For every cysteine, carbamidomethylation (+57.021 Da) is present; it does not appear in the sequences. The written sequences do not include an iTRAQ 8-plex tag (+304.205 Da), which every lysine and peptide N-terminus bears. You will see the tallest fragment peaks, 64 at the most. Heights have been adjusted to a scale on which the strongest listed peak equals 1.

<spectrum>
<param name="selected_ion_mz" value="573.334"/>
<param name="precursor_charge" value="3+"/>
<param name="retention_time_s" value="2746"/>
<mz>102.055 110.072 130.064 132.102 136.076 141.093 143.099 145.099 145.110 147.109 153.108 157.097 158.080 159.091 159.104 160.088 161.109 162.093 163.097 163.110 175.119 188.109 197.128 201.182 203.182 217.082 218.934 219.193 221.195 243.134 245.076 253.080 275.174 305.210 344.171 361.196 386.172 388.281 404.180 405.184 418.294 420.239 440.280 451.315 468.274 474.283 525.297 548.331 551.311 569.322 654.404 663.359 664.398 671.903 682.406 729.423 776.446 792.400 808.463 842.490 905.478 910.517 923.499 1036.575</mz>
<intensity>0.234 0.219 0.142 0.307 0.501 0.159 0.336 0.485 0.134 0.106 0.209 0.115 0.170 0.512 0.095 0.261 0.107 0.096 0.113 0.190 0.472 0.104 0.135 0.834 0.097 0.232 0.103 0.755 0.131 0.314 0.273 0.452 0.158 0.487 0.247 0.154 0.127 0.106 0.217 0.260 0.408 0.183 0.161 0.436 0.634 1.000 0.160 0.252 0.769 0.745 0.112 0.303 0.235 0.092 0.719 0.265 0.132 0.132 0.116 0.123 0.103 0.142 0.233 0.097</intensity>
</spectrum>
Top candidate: YTLLDKDEL
Reliability: very high, 99%
Other candidates: none
PTMs: only the fixed ones; Chemical formula: C64[13C]14H128N16[15N]2O24; Calculated monoisotopic mass: 1716.9759 Da; Cleavages seen: 8 of 8; Source protein: Endoplasmic reticulum resident protein 44 (C7M84_002012, A0A423TS36); Location: 207-215; Species: Penaeus vannamei; Neutral mass: 1716.980 Da
Peak assignments: 102.055 imm. E; 132.102 y1; 136.076 imm. Y; 243.134 y2-18; 305.210 tag ion; 440.280 a1; 468.274 b1; 551.311 b2-18; 569.322 b2; 654.404 a3; 663.359 int(DKD); 664.398 b3-18; 671.903 b6^2; 682.406 b3; 729.423 b7^2; 776.446 int(LDKD); 792.400 int(DKDE); 808.463 y4; 905.478 y5-18; 910.517 b5; 923.499 y5; 1036.575 y6

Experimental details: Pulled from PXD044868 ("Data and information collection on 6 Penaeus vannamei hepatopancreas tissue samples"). In terms of species, the sample is from Penaeus vannamei. Experimental condition: material: hepatopancreas; treatment: white spot syndrome virus infection; time: 12 h post infection. Protein cleavage by trypsin. Acquired on Q Exactive HF.